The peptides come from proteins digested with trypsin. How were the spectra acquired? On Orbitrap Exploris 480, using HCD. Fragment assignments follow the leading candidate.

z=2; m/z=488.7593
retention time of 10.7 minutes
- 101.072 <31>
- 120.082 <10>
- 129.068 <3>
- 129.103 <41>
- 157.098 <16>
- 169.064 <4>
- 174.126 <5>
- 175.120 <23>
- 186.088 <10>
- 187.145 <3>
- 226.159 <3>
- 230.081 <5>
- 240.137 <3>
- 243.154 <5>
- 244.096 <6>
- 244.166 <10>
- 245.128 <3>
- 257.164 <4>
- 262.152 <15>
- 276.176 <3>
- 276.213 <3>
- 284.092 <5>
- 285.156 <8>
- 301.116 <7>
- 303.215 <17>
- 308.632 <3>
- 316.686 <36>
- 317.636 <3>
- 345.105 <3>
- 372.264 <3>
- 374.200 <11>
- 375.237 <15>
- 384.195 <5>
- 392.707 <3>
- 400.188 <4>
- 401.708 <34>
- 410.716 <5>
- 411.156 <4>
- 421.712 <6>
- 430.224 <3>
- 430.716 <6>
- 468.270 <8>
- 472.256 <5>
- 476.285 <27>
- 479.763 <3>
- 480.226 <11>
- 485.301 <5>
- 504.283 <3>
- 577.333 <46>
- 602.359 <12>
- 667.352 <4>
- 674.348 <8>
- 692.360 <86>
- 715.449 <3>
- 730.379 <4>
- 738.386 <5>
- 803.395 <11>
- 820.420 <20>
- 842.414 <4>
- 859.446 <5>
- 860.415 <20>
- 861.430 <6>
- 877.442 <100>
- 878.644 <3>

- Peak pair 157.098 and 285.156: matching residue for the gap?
  A difference of 128.058 is observed; it matches glutamine (Q), residue mass 128.059.

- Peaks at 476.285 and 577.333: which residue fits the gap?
  The separation is 101.048, consistent with threonine (T) at residue mass 101.048.

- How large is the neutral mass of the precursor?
  That works out to 975.504 Da: (m/z − 1.00728) × 2.

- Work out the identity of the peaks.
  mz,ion
101.07,Imm-Q
129.10,a_2+
157.10,b_2+
175.12,y_1+
186.09,internal-GQ
244.10,internal-QD
245.13,y_2-NH3+
257.16,a_3+
262.15,y_2+
285.16,b_3+
301.12,internal-GQD
375.24,y_3+
400.19,b_4+
401.71,y_7-H2O++
410.72,y_7++
430.22,y_8-H2O++
476.29,y_4+
577.33,y_5+
674.35,y_6-H2O+
692.36,y_6+
803.40,y_7-NH3+
820.42,y_7+
860.42,y_8-NH3+
877.44,y_8+

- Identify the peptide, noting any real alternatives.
  VGQDTTLSR
Match confidence: 99%
Next best: none